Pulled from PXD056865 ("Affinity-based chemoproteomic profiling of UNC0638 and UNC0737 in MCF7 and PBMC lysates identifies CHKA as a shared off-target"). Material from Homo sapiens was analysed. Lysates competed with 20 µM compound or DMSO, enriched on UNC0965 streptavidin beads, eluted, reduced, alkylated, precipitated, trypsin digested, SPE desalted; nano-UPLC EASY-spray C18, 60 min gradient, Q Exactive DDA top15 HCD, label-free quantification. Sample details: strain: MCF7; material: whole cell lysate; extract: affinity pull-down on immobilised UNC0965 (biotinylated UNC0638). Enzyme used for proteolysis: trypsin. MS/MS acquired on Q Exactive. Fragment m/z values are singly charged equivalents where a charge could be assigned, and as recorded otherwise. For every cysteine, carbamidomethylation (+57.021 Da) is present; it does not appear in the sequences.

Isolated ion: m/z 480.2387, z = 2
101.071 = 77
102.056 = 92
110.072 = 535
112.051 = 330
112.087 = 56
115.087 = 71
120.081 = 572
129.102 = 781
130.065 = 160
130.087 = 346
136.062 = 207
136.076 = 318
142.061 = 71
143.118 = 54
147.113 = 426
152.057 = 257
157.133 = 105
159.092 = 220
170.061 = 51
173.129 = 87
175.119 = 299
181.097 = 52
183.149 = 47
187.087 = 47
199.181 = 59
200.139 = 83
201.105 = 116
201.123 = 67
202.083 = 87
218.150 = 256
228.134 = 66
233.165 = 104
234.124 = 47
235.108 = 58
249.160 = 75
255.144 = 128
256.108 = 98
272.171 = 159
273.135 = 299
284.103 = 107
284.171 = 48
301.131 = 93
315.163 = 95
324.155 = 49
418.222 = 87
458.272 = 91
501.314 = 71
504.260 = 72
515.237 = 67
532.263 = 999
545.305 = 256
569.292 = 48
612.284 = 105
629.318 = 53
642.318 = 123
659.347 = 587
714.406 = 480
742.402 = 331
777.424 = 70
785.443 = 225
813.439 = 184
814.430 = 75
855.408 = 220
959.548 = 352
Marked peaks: 112.09 -> imm(R-NH3), 159.09 -> imm(W), 175.12 -> y1, 255.14 -> y2-NH3, 272.17 -> y2, 273.14 -> a2, 284.10 -> b2-NH3, 301.13 -> b2, 458.27 -> y4, 545.31 -> y5, 642.32 -> y6-NH3, 659.35 -> y6
Leading candidate: NWNSSVPR, 99%
Mods: none; Chemical formula: C41H62N14O13; Theoretical neutral mass: 958.4621 Da; Mass error: +0.8 ppm; Protein's organism: Homo sapiens; Observed mass: 958.463 Da; Order not shown by the fragments: N1-W2, S5-V6